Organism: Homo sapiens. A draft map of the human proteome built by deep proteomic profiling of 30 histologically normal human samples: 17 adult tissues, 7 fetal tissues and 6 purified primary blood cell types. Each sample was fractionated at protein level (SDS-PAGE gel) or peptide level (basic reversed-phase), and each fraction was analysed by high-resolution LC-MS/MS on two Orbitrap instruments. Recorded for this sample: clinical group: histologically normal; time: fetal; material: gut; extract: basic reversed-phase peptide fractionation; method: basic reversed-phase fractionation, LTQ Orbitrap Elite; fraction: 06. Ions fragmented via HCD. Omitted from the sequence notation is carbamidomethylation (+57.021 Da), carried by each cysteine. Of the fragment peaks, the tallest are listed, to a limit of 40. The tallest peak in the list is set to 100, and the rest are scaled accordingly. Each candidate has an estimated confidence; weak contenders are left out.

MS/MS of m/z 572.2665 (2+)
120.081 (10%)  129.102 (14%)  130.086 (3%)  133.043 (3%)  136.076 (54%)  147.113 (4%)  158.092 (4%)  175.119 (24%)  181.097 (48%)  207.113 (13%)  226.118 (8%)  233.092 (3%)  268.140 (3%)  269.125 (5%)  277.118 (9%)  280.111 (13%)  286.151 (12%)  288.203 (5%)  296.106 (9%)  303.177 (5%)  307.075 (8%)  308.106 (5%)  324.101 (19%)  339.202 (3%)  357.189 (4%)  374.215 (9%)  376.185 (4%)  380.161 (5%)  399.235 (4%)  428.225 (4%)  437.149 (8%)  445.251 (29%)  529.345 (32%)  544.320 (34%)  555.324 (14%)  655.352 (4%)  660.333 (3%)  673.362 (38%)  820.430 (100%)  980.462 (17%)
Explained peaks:
y7: 820.430
imm. Y: 136.076
y6: 673.362
y5: 544.320
y4: 445.251
y1: 175.119
b2: 324.101
y8: 980.462
int CF-CO: 280.111
y2-NH3: 286.151
imm. F: 120.081
y3: 374.215
a2: 296.106
int FE: 277.118
int CFE: 437.149
y2: 303.177
int CF: 308.106
int FEV: 376.185
y1-NH3: 158.092
y3-NH3: 357.189
y4-NH3: 428.225
y6-H2O: 655.352
imm. C(cam): 133.043
Best hit: YCFEVAAQR (0.99)
Modifications: only the fixed ones
Matched intensity: 70%
Source protein: GDP-fucose protein O-fucosyltransferase 1 (POFUT1, Q9H488)
Location: 125-133
Observed mass: 1142.518 Da